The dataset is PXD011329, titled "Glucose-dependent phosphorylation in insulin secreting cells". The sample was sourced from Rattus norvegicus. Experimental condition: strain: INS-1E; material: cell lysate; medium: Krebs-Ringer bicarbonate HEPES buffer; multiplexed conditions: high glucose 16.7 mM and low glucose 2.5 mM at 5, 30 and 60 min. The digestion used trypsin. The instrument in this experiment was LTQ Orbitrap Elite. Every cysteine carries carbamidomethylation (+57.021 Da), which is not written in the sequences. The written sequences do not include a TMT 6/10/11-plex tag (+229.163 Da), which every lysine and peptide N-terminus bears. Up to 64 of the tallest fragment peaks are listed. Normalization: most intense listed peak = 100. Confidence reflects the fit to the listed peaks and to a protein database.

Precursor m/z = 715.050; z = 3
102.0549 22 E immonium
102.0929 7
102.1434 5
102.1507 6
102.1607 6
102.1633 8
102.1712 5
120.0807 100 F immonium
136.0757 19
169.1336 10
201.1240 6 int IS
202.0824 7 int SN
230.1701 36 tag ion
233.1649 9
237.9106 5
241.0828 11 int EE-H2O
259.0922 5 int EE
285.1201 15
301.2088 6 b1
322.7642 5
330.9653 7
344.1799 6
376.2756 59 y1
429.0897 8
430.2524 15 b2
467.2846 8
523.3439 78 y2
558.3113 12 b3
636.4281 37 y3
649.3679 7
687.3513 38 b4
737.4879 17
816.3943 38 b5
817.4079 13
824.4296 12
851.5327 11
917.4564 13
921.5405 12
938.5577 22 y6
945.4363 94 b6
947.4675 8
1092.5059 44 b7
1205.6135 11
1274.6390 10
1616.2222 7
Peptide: AEQEEEFISNTLFK
Conf.: 99%
Other possibilities: -
Elemental formula: C91[13C]8H153N19[15N]2O31
Theoretical neutral mass: 2142.1250 Da
Explained intensity: 72%
Bonds covered: 11 of 13
Organism: Rattus norvegicus
Measured neutral mass: 2142.128 Da
Order taken from the database: S9-T11